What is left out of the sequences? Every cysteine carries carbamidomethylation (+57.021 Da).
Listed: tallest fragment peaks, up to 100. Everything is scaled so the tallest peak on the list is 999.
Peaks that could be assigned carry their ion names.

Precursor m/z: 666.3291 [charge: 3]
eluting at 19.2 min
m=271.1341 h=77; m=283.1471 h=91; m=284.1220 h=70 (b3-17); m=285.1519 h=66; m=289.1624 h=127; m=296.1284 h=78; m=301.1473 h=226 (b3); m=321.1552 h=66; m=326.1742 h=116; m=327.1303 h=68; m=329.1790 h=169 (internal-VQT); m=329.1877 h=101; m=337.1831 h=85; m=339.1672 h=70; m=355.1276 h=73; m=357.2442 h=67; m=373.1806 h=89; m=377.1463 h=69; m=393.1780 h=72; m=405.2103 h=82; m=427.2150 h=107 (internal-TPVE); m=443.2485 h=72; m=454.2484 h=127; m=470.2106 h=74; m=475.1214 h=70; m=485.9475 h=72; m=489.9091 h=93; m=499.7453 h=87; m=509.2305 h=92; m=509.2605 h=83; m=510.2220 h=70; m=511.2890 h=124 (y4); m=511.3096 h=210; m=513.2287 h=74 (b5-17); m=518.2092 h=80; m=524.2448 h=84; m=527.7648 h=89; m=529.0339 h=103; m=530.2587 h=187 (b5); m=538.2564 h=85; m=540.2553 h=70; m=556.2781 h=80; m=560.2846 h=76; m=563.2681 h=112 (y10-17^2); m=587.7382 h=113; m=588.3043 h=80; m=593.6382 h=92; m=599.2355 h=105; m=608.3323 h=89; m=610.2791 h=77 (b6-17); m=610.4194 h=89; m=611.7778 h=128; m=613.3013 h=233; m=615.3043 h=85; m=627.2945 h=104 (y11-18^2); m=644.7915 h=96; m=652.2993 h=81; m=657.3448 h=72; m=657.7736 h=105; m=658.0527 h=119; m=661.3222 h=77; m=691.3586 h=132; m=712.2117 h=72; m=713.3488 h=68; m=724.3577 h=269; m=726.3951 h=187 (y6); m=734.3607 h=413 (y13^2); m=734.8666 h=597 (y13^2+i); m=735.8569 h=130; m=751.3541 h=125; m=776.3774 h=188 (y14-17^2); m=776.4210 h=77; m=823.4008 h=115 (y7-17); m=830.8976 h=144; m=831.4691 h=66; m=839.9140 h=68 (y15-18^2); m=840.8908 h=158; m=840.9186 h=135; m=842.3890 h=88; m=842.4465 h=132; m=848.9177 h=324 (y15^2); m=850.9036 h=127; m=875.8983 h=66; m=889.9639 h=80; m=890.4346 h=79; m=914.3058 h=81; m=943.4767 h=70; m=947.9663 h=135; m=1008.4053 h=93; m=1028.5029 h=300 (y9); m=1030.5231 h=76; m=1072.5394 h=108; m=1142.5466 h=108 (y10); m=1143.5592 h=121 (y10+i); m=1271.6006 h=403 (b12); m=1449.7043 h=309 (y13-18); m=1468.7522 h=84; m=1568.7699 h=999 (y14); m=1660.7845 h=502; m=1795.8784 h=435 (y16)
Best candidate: NSVQTPVENSTNSQHQVK (prob. 0.90)
Theoretical neutral mass: 1995.9610 Da
Cleavages seen: 8 of 17
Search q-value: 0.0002
Protein's organism: Homo sapiens
Measured neutral mass: 1995.965 Da
Order not shown by the fragments: N1-S2, P6-E8, S10-N12, S13-Q14, H15-K18

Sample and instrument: The sample was sourced from Homo sapiens. Sample conditions: strain: FreeStyle 293-F; material: cells; treatment: glucagon (1-29); dose: 1 µM; time: 10 min. Proteins were digested with trypsin.